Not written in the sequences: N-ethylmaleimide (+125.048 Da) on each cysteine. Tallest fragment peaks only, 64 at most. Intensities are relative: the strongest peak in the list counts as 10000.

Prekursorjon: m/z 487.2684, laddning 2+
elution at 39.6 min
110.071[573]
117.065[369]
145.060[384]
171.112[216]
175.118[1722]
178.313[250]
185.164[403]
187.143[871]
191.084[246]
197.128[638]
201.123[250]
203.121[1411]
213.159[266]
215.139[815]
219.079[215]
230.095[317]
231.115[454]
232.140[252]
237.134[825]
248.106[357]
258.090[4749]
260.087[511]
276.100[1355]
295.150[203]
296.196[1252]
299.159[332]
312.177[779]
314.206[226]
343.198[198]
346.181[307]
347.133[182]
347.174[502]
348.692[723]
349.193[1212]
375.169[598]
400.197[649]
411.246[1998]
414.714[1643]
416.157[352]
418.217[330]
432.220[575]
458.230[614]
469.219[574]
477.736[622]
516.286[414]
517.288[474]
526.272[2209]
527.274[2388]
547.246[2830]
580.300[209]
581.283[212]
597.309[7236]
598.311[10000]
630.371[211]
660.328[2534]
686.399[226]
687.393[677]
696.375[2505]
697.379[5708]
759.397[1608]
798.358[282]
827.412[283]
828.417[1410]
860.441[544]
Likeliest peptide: LTVLN[Deamidated]AEGR - confident, 99%
Error: -1.8 ppm
Matched intensity: 19%
Cleavages seen: 7 of 8
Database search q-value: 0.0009
Measured neutral mass: 972.522 Da
Stretches of unproven order: A6-E7
Ions assigned: 175.118 (y1), 232.140 (y2), 432.220 (y4), 547.246 (y5), 660.328 (y6), 759.397 (y7), 860.441 (y8), 215.139 (b2), 314.206 (b3), 197.128 (b2-H2O), 296.196 (b3-H2O), 187.143 (a2)

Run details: Organisms in this study: Yarrowia lipolytica and Rhodotorula toruloides. Experimental condition: strain: IFO0880; material: cells; method: label-free data-dependent acquisition, Orbitrap Fusion Lumos. Digestion of the proteins employed trypsin. Spectra were acquired by HCD fragmentation.